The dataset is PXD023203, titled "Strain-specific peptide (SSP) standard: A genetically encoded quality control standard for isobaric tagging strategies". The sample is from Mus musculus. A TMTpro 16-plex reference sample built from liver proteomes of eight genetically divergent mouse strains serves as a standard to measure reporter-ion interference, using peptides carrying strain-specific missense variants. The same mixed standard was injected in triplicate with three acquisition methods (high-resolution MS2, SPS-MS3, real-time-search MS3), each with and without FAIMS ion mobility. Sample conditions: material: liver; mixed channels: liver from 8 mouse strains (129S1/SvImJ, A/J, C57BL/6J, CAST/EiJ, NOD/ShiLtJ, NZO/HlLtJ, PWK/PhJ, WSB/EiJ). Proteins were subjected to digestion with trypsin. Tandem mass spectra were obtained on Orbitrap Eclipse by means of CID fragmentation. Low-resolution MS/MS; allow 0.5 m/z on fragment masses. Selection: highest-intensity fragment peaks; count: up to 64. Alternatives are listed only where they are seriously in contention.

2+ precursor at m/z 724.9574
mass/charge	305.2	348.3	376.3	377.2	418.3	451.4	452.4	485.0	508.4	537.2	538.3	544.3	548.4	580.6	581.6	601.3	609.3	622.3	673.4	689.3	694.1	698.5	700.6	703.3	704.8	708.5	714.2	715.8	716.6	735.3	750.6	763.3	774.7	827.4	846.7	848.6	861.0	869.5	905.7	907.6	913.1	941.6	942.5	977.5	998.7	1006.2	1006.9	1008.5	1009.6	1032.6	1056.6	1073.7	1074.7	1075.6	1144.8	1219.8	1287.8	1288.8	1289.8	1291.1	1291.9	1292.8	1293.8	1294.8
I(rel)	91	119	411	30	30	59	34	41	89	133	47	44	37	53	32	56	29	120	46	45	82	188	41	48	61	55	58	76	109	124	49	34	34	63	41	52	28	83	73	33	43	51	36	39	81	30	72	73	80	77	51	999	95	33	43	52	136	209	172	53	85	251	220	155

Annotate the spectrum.
- a1, 348.3
- b1, 376.3
- b1 M+1, 377.2
- y1, 451.4
- y2, 508.4
- b3, 544.3
- b4, 601.3
- y3, 622.3
- b6, 827.4
- y5, 848.6
- y6, 905.7
- b7, 941.6
- b7 M+1, 942.5
- b8, 998.7
- y8-NH3, 1056.6
- y8, 1073.7
- y8 M+1, 1074.7

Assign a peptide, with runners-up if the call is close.
#1 [+304.2071]-APAGILNGK[+304.2071] (0.99)

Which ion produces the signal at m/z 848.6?
The annotation at m/z 848.6 is y5, which stands for the last 5 residues (ILNGK), charge 1+.